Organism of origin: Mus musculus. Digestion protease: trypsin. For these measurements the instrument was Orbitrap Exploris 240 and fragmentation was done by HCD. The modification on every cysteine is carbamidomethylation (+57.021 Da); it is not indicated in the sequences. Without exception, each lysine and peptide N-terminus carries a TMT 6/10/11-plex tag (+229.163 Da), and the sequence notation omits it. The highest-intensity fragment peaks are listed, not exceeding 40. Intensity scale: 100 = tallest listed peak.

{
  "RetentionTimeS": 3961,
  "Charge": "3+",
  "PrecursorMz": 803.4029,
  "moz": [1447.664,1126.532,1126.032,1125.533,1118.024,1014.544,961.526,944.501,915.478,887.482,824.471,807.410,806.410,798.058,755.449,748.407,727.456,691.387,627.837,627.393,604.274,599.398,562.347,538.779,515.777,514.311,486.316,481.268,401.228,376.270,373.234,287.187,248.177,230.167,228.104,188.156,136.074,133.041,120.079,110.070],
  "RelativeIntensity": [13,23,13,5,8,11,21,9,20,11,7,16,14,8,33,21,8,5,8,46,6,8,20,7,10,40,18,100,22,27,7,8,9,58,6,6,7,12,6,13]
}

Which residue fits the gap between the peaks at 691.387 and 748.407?
Difference 57.020, in line with glycine (G) (residue mass 57.021).

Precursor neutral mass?
First m/z − 1.00728, then × 3: 2407.187 Da.

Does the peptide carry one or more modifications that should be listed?
Yep: deamidation on N11.

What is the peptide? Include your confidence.
GNLLQCVCTGN[Deamidated]GRGEWK
Reliability: near certain, 99%

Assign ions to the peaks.
y1+ = 376.27, y2+ = 562.35, y3+ = 691.39, y4+ = 748.41, y6+ = 961.53, y6++ = 481.27, y7++ = 538.78, b1+ = 287.19, b2+ = 401.23, b3+ = 514.31, b4+ = 627.39, b5+ = 755.45, b6+ = 915.48, b7+ = 1014.54, b11+ = 1447.66, y5-NH3+ = 887.48, y6-NH3+ = 944.50, a2+ = 373.23, a3+ = 486.32, a4+ = 599.40, a5+ = 727.46, immonium C(cam) = 133.04, tag ion = 230.17

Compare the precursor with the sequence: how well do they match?
Calculated m/z: 803.4120; error: -11.4 ppm.

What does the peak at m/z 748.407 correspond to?
Ion y4+ is the peak at m/z 748.407: the last 4 residues (GEWK), charge 1+.

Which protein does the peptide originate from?
Fibronectin (Fn1, P11276), residues 254 to 270.

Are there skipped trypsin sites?
After R13; 1 in total.